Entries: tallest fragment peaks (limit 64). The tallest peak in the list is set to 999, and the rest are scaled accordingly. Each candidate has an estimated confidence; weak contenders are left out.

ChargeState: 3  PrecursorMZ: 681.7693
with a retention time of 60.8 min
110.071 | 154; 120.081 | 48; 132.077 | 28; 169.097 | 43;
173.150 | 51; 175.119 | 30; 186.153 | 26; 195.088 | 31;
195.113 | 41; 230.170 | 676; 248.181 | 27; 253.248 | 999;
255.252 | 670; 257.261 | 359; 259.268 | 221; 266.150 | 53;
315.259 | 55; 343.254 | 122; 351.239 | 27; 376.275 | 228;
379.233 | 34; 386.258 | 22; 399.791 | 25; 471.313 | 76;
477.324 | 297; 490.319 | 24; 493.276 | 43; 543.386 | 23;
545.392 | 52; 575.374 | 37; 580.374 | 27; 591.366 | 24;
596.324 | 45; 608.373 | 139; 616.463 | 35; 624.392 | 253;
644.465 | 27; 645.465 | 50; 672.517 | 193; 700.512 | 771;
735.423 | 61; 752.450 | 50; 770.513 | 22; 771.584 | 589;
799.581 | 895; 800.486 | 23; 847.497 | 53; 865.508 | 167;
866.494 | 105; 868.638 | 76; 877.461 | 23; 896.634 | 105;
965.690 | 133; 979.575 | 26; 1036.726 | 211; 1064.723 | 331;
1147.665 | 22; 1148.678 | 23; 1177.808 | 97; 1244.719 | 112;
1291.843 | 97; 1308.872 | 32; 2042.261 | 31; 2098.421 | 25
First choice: [+229.1629]-LK[+229.1629]VPPALNQFTK[+229.1629]
Confidence: near certain
Modifications: a TMT 6/10/11-plex tag on the N-terminus, a TMT 6/10/11-plex tag on K2 and a TMT 6/10/11-plex tag on K12; Chemical formula: C88[13C]12H166N19[15N]3O22; Calculated mass: 2042.2861 Da; Share of listed intensity explained: 60%; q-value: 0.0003; Precursor neutral mass: 2042.286 Da; Stretches of unproven order: P5-A6
Explained peaks: 120.081 -> immonium F, 169.097 -> internal PA, 195.113 -> internal PP, 230.170 -> intact tag, 266.150 -> internal PPA, 315.259 -> a1, 343.254 -> b1, 376.275 -> y1, 379.233 -> internal PPAL, 477.324 -> y2, 493.276 -> internal PPALN, 624.392 -> y3, 672.517 -> a2, 700.512 -> b2, 735.423 -> y4-NH3, 752.450 -> y4, 771.584 -> a3, 799.581 -> b3, 866.494 -> y5, 868.638 -> a4, 896.634 -> b4, 979.575 -> y6, 1036.726 -> a6, 1064.723 -> b6, 1147.665 -> y8, 1148.678 -> y8 isotope, 1177.808 -> b7, 1244.719 -> y9, 1291.843 -> b8

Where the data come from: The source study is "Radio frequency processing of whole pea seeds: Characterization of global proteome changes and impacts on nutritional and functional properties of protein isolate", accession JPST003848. Sample origin: Lathyrus oleraceus subsp. oleraceus. Conditions of this sample: material: seed protein isolate. Cleavage enzyme: trypsin. For these measurements the instrument was Q Exactive.